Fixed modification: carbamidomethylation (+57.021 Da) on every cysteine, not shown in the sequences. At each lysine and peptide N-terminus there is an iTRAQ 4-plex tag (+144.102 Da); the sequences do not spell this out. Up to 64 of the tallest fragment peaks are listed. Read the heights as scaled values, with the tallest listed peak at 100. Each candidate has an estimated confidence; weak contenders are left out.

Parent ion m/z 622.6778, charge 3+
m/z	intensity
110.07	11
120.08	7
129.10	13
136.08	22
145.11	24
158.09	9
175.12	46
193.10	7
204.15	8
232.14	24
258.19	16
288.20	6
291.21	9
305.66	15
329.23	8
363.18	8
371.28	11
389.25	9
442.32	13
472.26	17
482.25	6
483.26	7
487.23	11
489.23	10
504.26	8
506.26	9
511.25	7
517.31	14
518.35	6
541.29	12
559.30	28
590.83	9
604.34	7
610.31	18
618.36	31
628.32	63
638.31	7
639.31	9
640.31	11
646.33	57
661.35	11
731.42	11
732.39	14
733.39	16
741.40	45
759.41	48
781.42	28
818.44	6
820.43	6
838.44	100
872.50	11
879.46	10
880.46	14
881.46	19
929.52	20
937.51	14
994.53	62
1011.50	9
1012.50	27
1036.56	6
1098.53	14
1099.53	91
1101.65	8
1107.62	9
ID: VNNSSLIGVGYTQTLR (0.99)
Formula: C78[13C]3H136N23[15N]O26; Error: -0.7 ppm; Bonds covered: 13 of 15; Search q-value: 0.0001; Observed mass: 1865.012 Da; Order taken from the database: V1-N3
Identified fragments: 838.44 y7; 628.32 b5-18; 994.53 y9; 646.33 b5; 759.41 b6; 175.12 y1; 741.40 b6-18; 618.36 y5; 559.30 b4; 781.42 y6; 145.11 tag ion; 136.08 imm(Y); 929.52 b8; 472.26 b3; 937.51 y8; 517.31 y4; 541.29 b4-18; 731.42 a6; 872.50 b7; 1107.62 y10; 389.25 y3; 158.09 y1-17; 820.43 y7-18; 288.20 y2

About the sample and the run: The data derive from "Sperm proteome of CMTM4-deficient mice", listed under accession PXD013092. Sample species: Mus musculus. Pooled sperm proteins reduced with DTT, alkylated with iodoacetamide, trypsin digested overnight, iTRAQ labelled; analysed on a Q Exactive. Sample details: material: sperm; itraq mix: Cmtm4 knockout and wild type. enzyme=trypsin. Instrument of acquisition: Q Exactive.